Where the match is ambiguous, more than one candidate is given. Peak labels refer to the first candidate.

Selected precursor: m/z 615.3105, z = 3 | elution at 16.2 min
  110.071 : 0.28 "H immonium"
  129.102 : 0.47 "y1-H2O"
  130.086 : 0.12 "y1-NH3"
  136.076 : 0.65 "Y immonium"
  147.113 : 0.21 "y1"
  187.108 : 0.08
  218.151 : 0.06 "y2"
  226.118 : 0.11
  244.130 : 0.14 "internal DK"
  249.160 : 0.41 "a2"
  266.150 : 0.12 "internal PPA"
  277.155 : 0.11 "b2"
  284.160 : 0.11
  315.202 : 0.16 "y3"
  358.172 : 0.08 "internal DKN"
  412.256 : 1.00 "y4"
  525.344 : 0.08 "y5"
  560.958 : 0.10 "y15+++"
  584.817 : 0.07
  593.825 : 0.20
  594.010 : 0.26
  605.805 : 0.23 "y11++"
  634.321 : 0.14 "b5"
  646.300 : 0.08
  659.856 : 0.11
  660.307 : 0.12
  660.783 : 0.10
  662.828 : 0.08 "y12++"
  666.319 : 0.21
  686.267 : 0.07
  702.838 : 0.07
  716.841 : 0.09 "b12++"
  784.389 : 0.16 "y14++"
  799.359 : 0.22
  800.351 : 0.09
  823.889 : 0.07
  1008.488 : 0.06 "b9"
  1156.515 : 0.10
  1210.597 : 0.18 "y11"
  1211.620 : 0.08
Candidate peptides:
1. YLDKNPGGYC[+71.0371]HIPPAK, 70%

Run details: The sample was prepared from Akkermansia muciniphila ATCC BAA-835. The sample: strain: MucT (ATCC BAA-835); material: cells; medium: basal medium; treatment: vehicle control; time: 21 h. Protease for the digest: trypsin. The instrument was Orbitrap Exploris 480, and the fragmentation method was HCD.